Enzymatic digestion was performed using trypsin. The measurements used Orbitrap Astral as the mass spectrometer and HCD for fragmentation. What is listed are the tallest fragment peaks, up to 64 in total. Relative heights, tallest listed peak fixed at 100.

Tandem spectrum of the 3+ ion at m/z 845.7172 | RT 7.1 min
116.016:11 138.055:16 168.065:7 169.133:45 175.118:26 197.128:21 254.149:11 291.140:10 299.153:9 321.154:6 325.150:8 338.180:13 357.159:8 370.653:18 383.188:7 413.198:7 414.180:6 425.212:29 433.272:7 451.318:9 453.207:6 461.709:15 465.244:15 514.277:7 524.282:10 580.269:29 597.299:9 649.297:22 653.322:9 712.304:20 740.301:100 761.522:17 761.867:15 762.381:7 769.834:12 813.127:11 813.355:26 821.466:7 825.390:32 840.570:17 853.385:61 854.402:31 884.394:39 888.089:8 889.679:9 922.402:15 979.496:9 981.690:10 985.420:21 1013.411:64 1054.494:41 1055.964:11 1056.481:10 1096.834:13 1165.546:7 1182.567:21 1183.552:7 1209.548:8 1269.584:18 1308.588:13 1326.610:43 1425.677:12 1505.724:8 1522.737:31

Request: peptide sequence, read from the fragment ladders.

Neutral precursor mass: 2534.130 Da, from m/z 845.7172 at charge 3+.

The y series is read from the C-terminus and starts from water plus a proton (19.018):
y1 175.118: +156.100 = R
y2 338.180: +163.062 = Y
y3 425.212: +87.032 = S
y4 524.282: +99.070 = V
y5 653.322: +129.040 = E
y6 813.355: +160.033 = C(+57.02)
y7 884.394: +71.039 = A
y9 1054.494: +170.100 = a gap consistent with A + V, or G + L/I
y10 1182.567: +128.073 = Q
y11 1269.584: +87.017 = S
y12 1326.610: +57.026 = G
y13 1425.677: +99.067 = V
y14 1522.737: +97.060 = P
Remaining mass between the last y ion and MH+: 1012.40 = residues not identified by this step

b-ion series, N-terminus onward, starting at 1.007 (a proton):
b1 465.244: +464.237 = C(+57.02) with the terminal +304.21
b2 580.269: +115.025 = D
b3 740.301: +160.032 = C(+57.02)
b4 853.385: +113.084 = L/I
b5 1013.411: +160.026 = C(+57.02)
b7 1209.548: +196.137 = a gap consistent with P + V

From these steps alone: (+304.21)-C(+57.02)DC(+57.02)LC(+57.02)PVGSQ[170.100]AC(+57.02)EVSYR. Mass does not tell L from I, so L stands for either.

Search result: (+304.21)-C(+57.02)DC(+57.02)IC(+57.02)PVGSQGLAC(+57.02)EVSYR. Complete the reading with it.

170.100 = GL (calculated 170.106)
The peptide's calculated mass is 2534.135 Da.

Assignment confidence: 99%
Assigned peaks: y1 175.118, y2 338.180, y3 425.212, y4 524.282, y5 653.322, y6 813.355, y7 884.394, y9 1054.494, y10 1182.567, y11 1269.584, y12 1326.610, y13 1425.677, y14 1522.737, y14^2 761.867, b1 465.244, b2 580.269, b3 740.301, b4 853.385, b5 1013.411, b7 1209.548, y2-NH3 321.154, y12-H2O 1308.588, a3 712.304, a4 825.390, a5 985.420, PV-CO internal 169.133, PV internal 197.128, PVG internal 254.149, C(+57.02)PV internal 357.159, C(+57.02)PVG internal 414.180